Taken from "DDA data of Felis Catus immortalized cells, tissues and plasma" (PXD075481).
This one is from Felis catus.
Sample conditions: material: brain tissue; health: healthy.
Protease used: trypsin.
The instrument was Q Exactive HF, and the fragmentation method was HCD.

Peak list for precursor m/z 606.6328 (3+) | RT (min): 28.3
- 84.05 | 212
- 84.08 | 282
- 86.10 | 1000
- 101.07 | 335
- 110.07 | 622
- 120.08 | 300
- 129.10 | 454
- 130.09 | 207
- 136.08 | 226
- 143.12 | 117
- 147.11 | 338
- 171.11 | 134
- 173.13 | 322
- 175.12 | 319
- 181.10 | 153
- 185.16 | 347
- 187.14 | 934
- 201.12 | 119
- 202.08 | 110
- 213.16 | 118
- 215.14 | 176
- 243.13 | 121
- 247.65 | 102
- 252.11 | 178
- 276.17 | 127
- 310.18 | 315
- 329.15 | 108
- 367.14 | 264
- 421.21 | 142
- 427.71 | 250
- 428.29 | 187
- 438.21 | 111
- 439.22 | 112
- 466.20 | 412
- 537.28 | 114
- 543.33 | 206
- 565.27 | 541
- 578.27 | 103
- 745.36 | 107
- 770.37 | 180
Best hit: HNDVVPTM(ox)AQGVIEYK via the M+1 peak (very likely, 90%)
Modified residues: oxidation on M8
Chemical formula: C79H125N21O26S
Matched intensity: 65%
Cleavages seen: 7 of 15
Observed mass: 1816.877 Da (M+1 peak)
Stretches of unproven order: H1-N2, P6-I13
Assignments:
- 84.05 | 212 "E-H2O immonium"
- 84.08 | 282 "K-NH3 immonium"
- 86.10 | 1000 "L/I immonium"
- 101.07 | 335 "Q immonium"
- 110.07 | 622 "H immonium"
- 120.08 | 300 "unknown"
- 129.10 | 454 "y1-H2O"
- 130.09 | 207 "y1-NH3"
- 136.08 | 226 "Y immonium"
- 143.12 | 117 "unknown"
- 147.11 | 338 "y1"
- 171.11 | 134 "unknown"
- 173.13 | 322 "unknown"
- 175.12 | 319 "unknown"
- 181.10 | 153 "unknown"
- 185.16 | 347 "internal VI-CO"
- 187.14 | 934 "unknown"
- 201.12 | 119 "unknown"
- 202.08 | 110 "unknown"
- 213.16 | 118 "internal VI"
- 215.14 | 176 "internal IE-CO"
- 243.13 | 121 "internal IE"
- 247.65 | 102 "unknown"
- 252.11 | 178 "b2"
- 276.17 | 127 "unknown"
- 310.18 | 315 "y2"
- 329.15 | 108 "internal NDV"
- 367.14 | 264 "b3"
- 421.21 | 142 "y3-H2O"
- 427.71 | 250 "unknown"
- 428.29 | 187 "unknown"
- 438.21 | 111 "a4"
- 439.22 | 112 "y3"
- 466.20 | 412 "b4"
- 537.28 | 114 "a5"
- 543.33 | 206 "unknown"
- 565.27 | 541 "b5"
- 578.27 | 103 "unknown"
- 745.36 | 107 "b7-H2O"
- 770.37 | 180 "unknown"